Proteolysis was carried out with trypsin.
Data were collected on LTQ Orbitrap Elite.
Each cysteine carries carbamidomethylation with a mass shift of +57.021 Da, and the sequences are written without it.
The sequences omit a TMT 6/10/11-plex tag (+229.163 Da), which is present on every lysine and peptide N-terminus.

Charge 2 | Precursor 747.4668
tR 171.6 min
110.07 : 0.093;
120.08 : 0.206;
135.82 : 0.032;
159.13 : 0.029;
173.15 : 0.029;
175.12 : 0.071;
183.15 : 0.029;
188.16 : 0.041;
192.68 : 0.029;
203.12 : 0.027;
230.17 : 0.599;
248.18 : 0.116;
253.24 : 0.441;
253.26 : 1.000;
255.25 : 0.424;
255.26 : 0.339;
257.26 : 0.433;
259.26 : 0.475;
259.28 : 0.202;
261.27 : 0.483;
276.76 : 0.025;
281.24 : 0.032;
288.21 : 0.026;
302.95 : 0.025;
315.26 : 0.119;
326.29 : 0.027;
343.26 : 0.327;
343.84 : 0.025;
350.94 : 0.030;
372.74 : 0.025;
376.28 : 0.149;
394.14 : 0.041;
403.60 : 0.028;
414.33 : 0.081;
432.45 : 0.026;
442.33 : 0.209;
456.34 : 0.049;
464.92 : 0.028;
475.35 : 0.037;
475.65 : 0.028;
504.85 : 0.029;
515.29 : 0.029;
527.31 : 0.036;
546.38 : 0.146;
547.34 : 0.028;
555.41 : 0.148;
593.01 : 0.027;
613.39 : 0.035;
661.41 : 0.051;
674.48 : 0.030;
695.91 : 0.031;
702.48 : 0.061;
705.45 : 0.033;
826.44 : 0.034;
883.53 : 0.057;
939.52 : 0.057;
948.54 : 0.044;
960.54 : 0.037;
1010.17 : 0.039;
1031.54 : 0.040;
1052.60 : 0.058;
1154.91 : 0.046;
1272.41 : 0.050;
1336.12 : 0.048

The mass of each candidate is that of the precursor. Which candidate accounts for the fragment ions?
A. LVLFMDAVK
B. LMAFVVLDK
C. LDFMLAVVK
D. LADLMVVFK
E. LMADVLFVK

Answer: A
b and y ion matches: 11 for A, 2 for B, 3 for C, 2 for D and 3 for E.

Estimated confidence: firm
Fragment matches: y1 = 376.28, y2 = 475.35, y3 = 546.38, y4 = 661.41, y6 = 939.52, y7 = 1052.60, b1 = 343.26, b2 = 442.33, b3 = 555.41, b4 = 702.48, b6 = 948.54, a1 = 315.26, a2 = 414.33, a4 = 674.48, int FMD = 394.14, F immonium = 120.08, tag ion = 230.17